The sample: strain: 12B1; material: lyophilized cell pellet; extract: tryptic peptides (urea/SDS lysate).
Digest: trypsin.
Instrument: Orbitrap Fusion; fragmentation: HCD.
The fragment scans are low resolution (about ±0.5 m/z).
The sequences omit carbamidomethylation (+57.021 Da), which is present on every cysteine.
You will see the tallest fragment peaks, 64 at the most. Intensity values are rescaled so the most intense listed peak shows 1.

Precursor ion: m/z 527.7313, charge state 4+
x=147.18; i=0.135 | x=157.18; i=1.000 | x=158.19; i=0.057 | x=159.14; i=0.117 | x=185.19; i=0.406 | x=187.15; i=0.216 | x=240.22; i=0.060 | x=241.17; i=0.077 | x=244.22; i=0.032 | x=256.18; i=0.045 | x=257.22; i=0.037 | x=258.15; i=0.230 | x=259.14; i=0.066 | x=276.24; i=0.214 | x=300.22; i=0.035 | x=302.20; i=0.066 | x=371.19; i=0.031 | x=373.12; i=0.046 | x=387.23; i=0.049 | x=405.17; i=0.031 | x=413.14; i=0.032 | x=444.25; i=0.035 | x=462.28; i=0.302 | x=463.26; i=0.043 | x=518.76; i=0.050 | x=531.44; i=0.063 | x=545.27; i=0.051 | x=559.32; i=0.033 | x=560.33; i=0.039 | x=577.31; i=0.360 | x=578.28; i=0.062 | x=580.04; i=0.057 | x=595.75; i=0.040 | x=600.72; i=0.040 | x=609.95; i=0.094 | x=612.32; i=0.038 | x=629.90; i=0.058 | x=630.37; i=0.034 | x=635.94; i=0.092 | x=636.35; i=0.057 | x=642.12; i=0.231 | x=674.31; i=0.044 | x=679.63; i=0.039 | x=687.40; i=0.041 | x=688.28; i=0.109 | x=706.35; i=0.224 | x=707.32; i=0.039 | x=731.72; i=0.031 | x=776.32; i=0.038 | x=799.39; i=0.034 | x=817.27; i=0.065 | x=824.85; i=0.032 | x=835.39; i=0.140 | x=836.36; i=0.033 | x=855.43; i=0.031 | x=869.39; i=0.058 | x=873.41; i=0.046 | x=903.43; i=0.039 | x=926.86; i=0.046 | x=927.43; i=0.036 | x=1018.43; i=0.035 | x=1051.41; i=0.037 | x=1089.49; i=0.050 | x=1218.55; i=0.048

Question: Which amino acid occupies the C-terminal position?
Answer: K (lysine).

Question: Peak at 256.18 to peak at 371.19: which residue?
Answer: gap=115.01; residue=aspartate (D); residue mass=115.03

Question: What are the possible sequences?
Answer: ALADADKKEDSEEEDGEEK (almost certain, 99%)

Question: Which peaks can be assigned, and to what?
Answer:
147.18: y1+
276.24: y2+
405.17: y3+
462.28: y4+
577.31: y5+
706.35: y6+
835.39: y7+
1051.41: y9+
776.32: y13++
869.39: y15++
926.86: y16++
642.12: y17+++
185.19: b2+
256.18: b3+
371.19: b4+
258.15: y2-H2O+
387.23: y3-H2O+
444.25: y4-H2O+
559.32: y5-H2O+
688.28: y6-H2O+
157.18: a2+
463.26: y4+ M+1
578.28: y5+ M+1
707.32: y6+ M+1
836.36: y7+ M+1

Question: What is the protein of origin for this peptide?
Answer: Histidine kinase/HSP90-like ATPase domain-containing protein (AB1Y20_016656, A0AB34ICA3), residues 450 to 468.

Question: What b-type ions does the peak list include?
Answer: b2, b3 and b4.

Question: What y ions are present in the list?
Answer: y1, y2, y3, y4, y5, y6, y7, y9, y13, y15, y16 and y17.

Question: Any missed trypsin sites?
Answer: It contains 2, located after K7 and K8.